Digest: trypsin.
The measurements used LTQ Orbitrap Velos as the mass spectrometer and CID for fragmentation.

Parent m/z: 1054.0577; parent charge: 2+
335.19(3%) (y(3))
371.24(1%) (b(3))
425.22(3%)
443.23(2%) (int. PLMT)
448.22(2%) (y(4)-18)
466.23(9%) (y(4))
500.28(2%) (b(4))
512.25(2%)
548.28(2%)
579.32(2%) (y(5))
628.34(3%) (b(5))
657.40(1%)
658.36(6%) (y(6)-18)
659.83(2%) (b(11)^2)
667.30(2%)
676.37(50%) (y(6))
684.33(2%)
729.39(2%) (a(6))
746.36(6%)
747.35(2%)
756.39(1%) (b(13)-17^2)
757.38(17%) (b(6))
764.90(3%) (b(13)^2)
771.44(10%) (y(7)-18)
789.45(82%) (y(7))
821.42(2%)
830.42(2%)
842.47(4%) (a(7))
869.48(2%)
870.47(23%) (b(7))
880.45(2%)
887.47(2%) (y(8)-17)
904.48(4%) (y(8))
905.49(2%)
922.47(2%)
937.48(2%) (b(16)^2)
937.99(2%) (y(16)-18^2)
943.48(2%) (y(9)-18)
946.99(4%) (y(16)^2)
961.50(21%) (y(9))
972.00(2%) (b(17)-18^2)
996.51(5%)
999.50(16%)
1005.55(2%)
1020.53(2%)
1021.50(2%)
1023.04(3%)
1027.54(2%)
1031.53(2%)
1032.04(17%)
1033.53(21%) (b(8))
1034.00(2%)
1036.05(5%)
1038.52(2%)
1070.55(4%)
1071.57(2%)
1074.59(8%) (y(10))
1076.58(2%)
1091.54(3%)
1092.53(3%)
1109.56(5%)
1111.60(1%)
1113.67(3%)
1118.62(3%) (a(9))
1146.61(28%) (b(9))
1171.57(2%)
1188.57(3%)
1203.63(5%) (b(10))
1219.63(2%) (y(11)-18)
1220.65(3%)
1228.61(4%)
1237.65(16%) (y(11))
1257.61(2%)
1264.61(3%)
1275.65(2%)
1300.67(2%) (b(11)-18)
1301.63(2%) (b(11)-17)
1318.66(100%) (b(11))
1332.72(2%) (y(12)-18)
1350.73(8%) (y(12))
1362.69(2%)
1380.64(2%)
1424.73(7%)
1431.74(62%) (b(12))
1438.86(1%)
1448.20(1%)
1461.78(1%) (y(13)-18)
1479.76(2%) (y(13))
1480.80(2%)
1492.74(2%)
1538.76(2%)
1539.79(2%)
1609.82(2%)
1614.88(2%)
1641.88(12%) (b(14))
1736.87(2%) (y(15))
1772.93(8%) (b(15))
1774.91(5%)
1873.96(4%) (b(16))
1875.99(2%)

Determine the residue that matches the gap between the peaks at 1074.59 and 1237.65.
The gap equals 163.06 and corresponds to tyrosine (Y), which has a residue mass of 163.06.

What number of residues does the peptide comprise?
It contains 18 residues.

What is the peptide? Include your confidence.
TLREQEIYLGDLPLMTSK
Confidence in the match: confident, 99%